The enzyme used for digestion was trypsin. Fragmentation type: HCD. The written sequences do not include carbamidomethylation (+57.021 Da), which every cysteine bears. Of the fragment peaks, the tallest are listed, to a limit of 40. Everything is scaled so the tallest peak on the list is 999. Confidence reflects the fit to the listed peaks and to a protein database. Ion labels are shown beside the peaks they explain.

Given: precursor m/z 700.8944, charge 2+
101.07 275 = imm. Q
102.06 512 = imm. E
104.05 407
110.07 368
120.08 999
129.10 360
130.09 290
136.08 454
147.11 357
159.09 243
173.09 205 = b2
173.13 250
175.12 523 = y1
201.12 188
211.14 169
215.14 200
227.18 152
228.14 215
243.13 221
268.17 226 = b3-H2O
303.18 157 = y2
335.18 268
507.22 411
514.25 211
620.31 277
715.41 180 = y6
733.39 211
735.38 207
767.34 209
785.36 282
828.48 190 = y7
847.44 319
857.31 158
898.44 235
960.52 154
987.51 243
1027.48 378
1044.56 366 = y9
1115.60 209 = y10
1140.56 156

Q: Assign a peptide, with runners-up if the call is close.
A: ATIASEIVELAQR
ID confidence: 99%
Next best: nothing close